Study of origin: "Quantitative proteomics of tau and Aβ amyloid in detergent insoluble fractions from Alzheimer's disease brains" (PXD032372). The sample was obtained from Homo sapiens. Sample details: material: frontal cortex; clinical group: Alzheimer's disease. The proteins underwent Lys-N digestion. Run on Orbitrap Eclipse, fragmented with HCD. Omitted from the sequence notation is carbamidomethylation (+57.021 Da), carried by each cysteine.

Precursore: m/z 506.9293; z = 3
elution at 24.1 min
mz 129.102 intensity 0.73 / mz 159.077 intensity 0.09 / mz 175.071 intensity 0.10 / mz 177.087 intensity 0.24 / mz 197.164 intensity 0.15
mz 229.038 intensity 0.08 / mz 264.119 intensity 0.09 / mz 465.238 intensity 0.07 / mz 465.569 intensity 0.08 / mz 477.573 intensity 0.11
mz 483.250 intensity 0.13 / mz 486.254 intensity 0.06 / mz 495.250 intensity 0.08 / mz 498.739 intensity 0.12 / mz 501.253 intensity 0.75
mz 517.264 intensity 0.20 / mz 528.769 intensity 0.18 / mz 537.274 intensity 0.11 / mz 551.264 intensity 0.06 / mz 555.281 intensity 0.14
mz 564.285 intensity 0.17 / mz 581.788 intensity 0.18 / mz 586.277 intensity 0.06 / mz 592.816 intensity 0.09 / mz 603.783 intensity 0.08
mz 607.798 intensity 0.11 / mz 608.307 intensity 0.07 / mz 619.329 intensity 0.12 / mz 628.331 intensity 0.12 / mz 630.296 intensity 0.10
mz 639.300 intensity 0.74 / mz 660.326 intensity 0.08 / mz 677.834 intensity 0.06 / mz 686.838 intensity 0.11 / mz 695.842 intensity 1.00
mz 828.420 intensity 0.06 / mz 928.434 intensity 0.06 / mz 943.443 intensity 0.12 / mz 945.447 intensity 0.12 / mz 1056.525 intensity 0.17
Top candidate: KLDELRDEGKASSA
Estimated confidence: 0.99
Mods: none; Theoretical neutral mass: 1517.7686 Da; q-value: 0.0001; Protein's organism: Homo sapiens
Peaks accounted for: 177.087 y2, 264.119 y3, 517.264 y10^2, 581.788 y11^2, 639.300 y12^2, 695.842 y13^2, 486.254 b4, 1056.525 b9, 528.769 b9^2, 592.816 b10^2, 628.331 b11^2, 159.077 y2-H2O, 630.296 y12-H2O^2, 686.838 y13-H2O^2, 619.329 b11-H2O^2, 501.253 precursor-NH3^3, 175.071 int SS